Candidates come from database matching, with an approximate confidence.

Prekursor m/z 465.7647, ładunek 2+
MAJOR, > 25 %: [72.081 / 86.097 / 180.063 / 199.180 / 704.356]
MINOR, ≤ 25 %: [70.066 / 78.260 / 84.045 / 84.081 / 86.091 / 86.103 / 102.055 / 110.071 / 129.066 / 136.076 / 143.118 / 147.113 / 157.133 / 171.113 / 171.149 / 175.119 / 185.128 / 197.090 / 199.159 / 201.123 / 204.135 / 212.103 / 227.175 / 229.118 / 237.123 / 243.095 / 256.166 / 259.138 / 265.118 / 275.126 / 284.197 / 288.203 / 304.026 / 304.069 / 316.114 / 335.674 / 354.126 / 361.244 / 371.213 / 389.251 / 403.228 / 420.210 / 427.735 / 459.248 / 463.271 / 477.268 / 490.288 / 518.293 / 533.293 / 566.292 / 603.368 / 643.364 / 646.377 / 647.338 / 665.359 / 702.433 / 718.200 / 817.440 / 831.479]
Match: LLGEELTR, probability 99%
Precursor error: -3.6 ppm
Intensity explained: 49%
Observed mass: 929.515 Da
Order taken from the database: L6-T7
Ion assignments:
175.119  y1
389.251  y3
518.293  y4
647.338  y5
704.356  y6
817.440  y7
227.175  b2
284.197  b3
259.138  y2-NH3
199.180  a2
143.118  internal LG-CO
171.113  internal LG
316.114  internal GEE
84.045  E-H2O immonium
86.097  L/I immonium
102.055  E immonium

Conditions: The origin of the sample is Toxoplasma gondii. Enzyme used for proteolysis: trypsin. Spectra were acquired on Q Exactive HF.